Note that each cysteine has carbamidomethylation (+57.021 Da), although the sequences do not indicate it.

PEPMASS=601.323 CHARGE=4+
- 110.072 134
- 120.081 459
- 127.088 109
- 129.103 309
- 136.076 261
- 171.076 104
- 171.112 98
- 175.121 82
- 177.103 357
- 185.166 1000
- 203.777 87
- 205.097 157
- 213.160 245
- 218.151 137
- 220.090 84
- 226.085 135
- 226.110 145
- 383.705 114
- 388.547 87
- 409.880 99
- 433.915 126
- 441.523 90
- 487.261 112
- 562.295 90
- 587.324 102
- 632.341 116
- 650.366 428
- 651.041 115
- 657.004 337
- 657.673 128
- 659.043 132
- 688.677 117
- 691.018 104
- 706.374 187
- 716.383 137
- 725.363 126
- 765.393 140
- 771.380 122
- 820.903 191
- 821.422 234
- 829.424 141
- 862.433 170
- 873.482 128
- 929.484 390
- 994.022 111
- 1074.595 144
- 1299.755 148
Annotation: 218.151 y2 | 562.295 y5 | 725.363 y6 | 862.433 y7 | 1074.595 y9 | 650.366 y11(2+) | 433.915 y11(3+) | 765.393 y13(2+) | 829.424 y14(2+) | 929.484 y16(2+) | 213.160 b2 | 632.341 b6 | 873.482 b8 | 129.103 y1-18 | 820.903 y14-17(2+) | 185.166 a2 | 171.112 int VA | 177.103 int GF-28 | 205.097 int GF | 110.072 imm. H | 120.081 imm. F | 136.076 imm. Y
Shortlist:
1. LVGFQSLQDDPKLVHYMNVAK, probability 99%
Calculated mass: 2401.2464 Da | Bonds covered: 11 of 20 | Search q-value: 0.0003 | From protein: Nebulin isoform X1 (NEB, A0ABM5F1Q5) | Protein positions: 1095-1115 | Observed mass: 2401.263 Da | Residues the ladder does not order: L1-V2, G3-Q5, P11-K12, L13-V14, M17-V19, A20-K21

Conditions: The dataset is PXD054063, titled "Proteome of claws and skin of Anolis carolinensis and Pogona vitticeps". Species in the dataset: Anolis carolinensis and Pogona vitticeps. Sample details: material: back skin. Digest: trypsin. Instrument and fragmentation method: Orbitrap Exploris 480, HCD.